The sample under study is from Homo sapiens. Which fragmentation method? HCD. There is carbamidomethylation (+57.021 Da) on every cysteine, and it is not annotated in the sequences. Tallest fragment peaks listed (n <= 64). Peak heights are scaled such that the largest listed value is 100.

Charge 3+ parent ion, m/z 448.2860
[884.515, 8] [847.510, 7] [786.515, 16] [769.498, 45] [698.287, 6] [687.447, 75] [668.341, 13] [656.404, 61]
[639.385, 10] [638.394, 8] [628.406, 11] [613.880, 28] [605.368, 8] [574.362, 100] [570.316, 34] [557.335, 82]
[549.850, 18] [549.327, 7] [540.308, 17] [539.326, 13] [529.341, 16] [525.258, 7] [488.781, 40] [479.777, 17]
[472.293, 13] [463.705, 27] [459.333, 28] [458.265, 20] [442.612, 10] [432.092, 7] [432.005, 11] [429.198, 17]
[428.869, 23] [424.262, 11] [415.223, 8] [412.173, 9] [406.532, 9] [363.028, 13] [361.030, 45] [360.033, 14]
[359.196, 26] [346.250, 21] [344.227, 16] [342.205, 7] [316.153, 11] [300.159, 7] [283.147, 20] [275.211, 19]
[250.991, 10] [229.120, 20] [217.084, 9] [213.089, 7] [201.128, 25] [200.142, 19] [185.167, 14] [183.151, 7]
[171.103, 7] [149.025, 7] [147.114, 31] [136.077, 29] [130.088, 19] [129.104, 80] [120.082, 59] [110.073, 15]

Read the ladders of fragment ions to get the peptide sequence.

Since the precursor at m/z 448.2860 has charge 3+, its neutral mass is 1341.836 Da.

Starting from water plus a proton (19.018), the y series reads from the C-terminus:
y1 147.114: +128.096 = K
y2 275.211: +128.097 = K
y3 346.250: +71.039 = A
y4 459.333: +113.083 = L/I
y5 574.362: +115.029 = D
y6 687.447: +113.085 = L/I
y7 786.515: +99.068 = V
From the last y ion up to MH+: 556.33 = a gap of unknown composition

b ladder (N-terminus first), start = proton (1.007):
b? 458.265: +457.258 = a gap of unknown composition
b? 557.335: +99.070 = V
b? 656.404: +99.069 = V
b? 884.515: +228.111 = a gap consistent with D + L/I, or E + V, or M + P

These singly charged ions give only part of the sequence: <gap 457.258>VVLDLAKK. Mass does not tell L from I, so L stands for either.

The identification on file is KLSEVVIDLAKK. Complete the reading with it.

KLSE accounts for the 457.258 gap (calc. 457.254).
The whole peptide comes to 1341.823 Da, against 1341.836 measured.

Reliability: 99%
Fragment matches: 129.104 -> y1-18; 130.088 -> y1-17; 147.114 -> y1; 275.211 -> y2; 300.159 -> DLA internal; 316.153 -> SEV internal; 342.205 -> IDL internal; 344.227 -> y6^2+; 346.250 -> y3; 415.223 -> SEVV internal; 442.612 -> precursor-17^3+; 458.265 -> b4; 459.333 -> y4; 529.341 -> a5; 539.326 -> b5-18; 540.308 -> b5-17; 557.335 -> b5; 574.362 -> y5; 628.406 -> a6; 638.394 -> b6-18; 656.404 -> b6; 687.447 -> y6; 786.515 -> y7; 884.515 -> b8